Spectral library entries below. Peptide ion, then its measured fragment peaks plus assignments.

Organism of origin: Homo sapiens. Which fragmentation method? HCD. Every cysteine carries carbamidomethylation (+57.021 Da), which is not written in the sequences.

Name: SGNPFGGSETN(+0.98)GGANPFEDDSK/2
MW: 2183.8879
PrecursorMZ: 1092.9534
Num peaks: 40
217.134 16 int. PF-CO
234.145 22 y2
245.130 10 int. PF
259.104 16 b3
339.131 5 b4-NH3
349.172 13 y3
356.154 8 b4
359.173 5 int. NPF
464.198 29 y4
486.197 18 b5-NH3
503.226 5 b5
543.223 12 b6-NH3
560.247 14 b6
593.238 21 y5
600.242 5 b7-NH3
604.224 9 int. PFEDD
617.267 5 b7
704.299 5 b8
740.306 8 y6
791.322 15
819.358 5 y7-H2O
837.363 100 y7
934.392 5 b10
951.404 22 y8
954.899 24 y19-H2O^2
963.906 75 y19^2
1026.841 9
1079.470 6 y10
1084.437 11 precursor-NH3^2
1090.446 12
1136.484 35 y11
1137.502 18
1251.522 16 y12
1349.517 5
1352.566 19 y13
1481.591 9 y14
1568.631 5 y15
1625.662 12 y16
1682.687 23 y17
1684.685 10
Chance of being right: 99%

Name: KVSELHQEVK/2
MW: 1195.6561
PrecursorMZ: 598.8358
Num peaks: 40
129.103 100 y1-H2O
130.087 8 y1-NH3
147.113 17 y1
183.150 17
210.161 4 b2-H2O
211.145 5 b2-NH3
228.171 14 b2
246.182 26 y2
357.215 5 y3-H2O
375.225 5 y3
411.727 6 b7^2
454.975 17
462.253 5
467.226 5 int. SELH
467.735 5 b8-NH3^2
476.250 24 b8^2
479.977 5
485.258 16 y8^2
490.960 4
503.283 13 y4
511.784 7
525.782 9 b9^2
534.790 11 y9^2
581.818 4
589.831 11 precursor-H2O^2
590.326 23 precursor-NH3^2
595.284 6
640.343 24 y5
694.391 11 b6
724.327 13
753.427 14 y6
822.442 5 b7
823.394 17
882.465 5 y7
922.469 6
934.470 5 b8-NH3
951.492 21 b8
969.503 85 y8
1050.562 12 b9
1068.574 33 y9
Chance of being right: 99%

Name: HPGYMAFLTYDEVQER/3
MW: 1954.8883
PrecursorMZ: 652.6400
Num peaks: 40
110.072 12 Imm-H
120.082 40 Imm-F
136.077 43 Imm-Y
175.120 17 y1
215.140 6 int. LT
235.121 25 b2
237.125 23 int. TY-CO
245.077 6 int. DE
265.119 6 int. TY
279.099 9 int. YD
304.163 11 y2
355.072 16
359.030 6
380.148 7 int. TYD
432.223 27 y3
500.741 7 b9-H2O^2
501.243 8
520.224 9 int. PGYMA
531.292 35 y4
586.248 9 b5
639.277 12 b6-H2O
642.323 7 y5-H2O
657.286 44 b6
660.335 51 y5
667.296 10 int. PGYMAF
758.345 8
775.362 100 y6
786.342 15 b7-H2O
787.336 6
804.353 70 b7
889.443 6 a8
899.427 6 b8-H2O
917.439 26 b8
938.427 59 y7
982.466 6
1000.477 17 b9-H2O
1018.491 10 b9
1039.476 52 y8
1041.469 6
1152.568 6 y9
Chance of being right: 99%